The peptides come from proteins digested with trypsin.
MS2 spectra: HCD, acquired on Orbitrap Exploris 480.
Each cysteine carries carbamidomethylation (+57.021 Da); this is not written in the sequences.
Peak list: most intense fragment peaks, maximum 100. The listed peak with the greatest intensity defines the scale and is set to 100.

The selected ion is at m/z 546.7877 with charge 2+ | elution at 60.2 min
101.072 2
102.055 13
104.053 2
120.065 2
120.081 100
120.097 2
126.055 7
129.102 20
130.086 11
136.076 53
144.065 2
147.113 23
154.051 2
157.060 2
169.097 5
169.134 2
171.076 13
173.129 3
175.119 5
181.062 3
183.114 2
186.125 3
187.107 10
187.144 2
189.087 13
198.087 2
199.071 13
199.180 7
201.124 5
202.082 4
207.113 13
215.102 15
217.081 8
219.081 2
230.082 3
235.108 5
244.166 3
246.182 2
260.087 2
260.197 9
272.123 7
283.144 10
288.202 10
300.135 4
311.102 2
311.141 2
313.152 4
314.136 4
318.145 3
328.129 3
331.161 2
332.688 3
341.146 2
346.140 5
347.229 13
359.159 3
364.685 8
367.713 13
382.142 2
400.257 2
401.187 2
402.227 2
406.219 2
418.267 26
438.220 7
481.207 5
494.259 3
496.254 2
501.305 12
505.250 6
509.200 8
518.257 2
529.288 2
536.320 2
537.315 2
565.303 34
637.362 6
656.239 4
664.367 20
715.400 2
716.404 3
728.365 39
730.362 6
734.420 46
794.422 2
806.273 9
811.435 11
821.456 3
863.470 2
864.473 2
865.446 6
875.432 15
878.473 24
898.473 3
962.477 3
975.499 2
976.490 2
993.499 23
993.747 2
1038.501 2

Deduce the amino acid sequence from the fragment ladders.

Precursor m/z 546.7877, charge 2+, neutral mass 1091.561 Da.

Here is the y series, read from the C-terminus and starting from water plus a proton (19.018):
y1 175.119: +156.101 = R
y2 288.202: +113.083 = L/I
y4 536.320: +248.118 = a gap that could be F + T
y5 637.362: +101.042 = T
y6 734.420: +97.058 = P
y7 821.456: +87.036 = S
y8 878.473: +57.017 = G
y9 993.499: +115.026 = D
End of the y ladder to MH+: 99.07 = V

With a proton (1.007) as the starting point, the b ladder from the N-terminus reads:
b2 215.102: +214.095 = a gap that could be D + V
b3 272.123: +57.021 = G
b4 359.159: +87.036 = S

Partial sequence: VDGSPT[gap 248.118]LR. Mass does not tell L from I, so L stands for either.

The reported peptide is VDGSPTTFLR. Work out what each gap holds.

248.118: TF, 248.116 by calculation
The peptide's calculated mass is 1091.561 Da.

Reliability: 99%
What each peak is: 120.081 -> imm(F); 175.119 -> y1; 187.107 -> a2; 215.102 -> b2; 260.087 -> internal DGS; 272.123 -> b3; 288.202 -> y2; 331.161 -> a4; 341.146 -> b4-H2O; 359.159 -> b4; 367.713 -> y6++; 402.227 -> y7-H2O++; 536.320 -> y4; 637.362 -> y5; 716.404 -> y6-H2O; 734.420 -> y6; 821.456 -> y7; 878.473 -> y8; 975.499 -> y9-H2O; 993.499 -> y9
Likely interfering peptide: ESFYM[Oxidation]ASLK, charge 2, m/z 546.26; its peaks: 147.113 -> y1; 217.081 -> b2; 260.197 -> y2; 347.229 -> y3; 418.267 -> y4; 565.303 -> y5; 728.365 -> y6; 875.432 -> y7